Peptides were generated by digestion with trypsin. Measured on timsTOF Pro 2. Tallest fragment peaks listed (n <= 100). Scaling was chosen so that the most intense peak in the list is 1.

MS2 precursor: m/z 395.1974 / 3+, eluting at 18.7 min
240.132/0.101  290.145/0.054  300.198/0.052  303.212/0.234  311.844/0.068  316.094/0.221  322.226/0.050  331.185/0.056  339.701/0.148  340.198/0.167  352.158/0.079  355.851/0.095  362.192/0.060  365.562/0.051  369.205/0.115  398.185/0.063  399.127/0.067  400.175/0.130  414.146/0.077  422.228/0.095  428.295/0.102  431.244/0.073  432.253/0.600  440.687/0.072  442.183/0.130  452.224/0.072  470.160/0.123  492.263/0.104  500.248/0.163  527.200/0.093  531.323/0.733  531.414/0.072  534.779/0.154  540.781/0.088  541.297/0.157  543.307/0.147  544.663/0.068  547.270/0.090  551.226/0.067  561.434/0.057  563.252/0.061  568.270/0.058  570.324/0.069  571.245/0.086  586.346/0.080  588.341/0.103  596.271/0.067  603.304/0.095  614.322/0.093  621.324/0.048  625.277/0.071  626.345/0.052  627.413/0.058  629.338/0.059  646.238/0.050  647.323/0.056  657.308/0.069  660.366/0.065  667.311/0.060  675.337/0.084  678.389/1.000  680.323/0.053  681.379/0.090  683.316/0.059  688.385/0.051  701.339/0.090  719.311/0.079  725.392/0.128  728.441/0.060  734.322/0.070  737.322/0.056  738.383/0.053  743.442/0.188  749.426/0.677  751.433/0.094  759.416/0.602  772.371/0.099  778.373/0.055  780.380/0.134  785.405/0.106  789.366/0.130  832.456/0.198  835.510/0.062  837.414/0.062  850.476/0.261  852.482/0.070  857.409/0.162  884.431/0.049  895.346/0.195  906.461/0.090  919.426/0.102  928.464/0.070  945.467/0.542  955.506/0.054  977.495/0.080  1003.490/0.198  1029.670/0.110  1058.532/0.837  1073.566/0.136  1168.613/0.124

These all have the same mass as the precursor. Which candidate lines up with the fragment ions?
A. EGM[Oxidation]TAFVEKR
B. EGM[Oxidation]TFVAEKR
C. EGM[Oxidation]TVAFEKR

A: EGM[Oxidation]TAFVEKR. A count of matched b and y ions gives 7 for A, 4 for B and 4 for C.

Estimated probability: 0.99
Fragment matches: 678.39 y(5), 531.32 y(4), 749.43 y(6), 432.25 y(3), 945.47 b(9)-CH4SO, 850.48 y(7), 303.21 y(2), 316.09 b(3)-H2O, 832.46 y(7)-H2O, 339.70 y(5) 2+, 734.32 b(7)-H2O, 331.19 y(5)-NH3 2+